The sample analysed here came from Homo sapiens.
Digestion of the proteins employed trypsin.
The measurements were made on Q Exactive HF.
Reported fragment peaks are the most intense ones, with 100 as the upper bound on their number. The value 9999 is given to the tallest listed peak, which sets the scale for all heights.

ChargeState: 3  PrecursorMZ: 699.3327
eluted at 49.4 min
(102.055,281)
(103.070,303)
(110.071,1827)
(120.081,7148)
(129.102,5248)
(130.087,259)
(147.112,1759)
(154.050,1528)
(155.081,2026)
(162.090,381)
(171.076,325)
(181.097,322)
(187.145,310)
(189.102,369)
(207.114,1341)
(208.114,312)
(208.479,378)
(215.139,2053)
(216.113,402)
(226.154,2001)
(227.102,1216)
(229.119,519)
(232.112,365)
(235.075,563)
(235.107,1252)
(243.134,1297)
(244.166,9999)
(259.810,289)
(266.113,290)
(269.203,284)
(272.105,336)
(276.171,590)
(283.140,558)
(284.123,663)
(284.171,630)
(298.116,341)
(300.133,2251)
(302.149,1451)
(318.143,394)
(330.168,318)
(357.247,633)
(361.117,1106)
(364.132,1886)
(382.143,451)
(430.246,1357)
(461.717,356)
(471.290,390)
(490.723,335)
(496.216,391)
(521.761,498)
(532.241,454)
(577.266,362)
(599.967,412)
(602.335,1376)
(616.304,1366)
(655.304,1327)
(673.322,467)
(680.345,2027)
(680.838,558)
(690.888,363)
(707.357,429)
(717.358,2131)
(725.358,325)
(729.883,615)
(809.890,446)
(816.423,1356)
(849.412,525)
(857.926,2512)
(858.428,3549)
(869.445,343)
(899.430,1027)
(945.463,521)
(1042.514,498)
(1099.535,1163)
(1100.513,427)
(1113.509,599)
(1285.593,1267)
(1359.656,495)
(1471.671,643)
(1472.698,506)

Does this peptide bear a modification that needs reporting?
Yes, the peptide bears oxidation on M3.

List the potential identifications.
FSM(ox)PGFKGEGPEVDMNLPK
Confidence: confident

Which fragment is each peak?
147.11 [y1]; 244.17 [y2]; 357.25 [y3]; 471.29 [y4]; 602.34 [y5]; 717.36 [y6]; 816.42 [y7]; 945.46 [y8]; 1042.51 [y9]; 521.76 [y9++]; 1099.54 [y10]; 1285.59 [y12]; 707.36 [y13++]; 857.93 [y16++]; 235.11 [b2]; 382.14 [b3]; 129.10 [y1-H2O]; 130.09 [y1-NH3]; 226.15 [y2-H2O]; 849.41 [y16-NH3++]; 318.14 [b3-CH4SO]; 364.13 [b3-H2O]; 207.11 [a2]; 155.08 [internal PG]; 227.10 [internal PE]; 229.12 [internal EV]; 235.08 [internal SM(ox)]; 266.11 [internal EGP-H2O]; 276.17 [internal FK]; 284.12 [internal EGP]; 302.15 [internal PGF]; 361.12 [internal DMN]; 430.25 [internal PGFK]; 616.30 [internal PGFKGE]; 102.06 [imm(E)]; 120.08 [imm(F)]; 858.43 [y16++ iso1]

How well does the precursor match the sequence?
The deviation from the calculated m/z of 699.3324 is +0.4 ppm.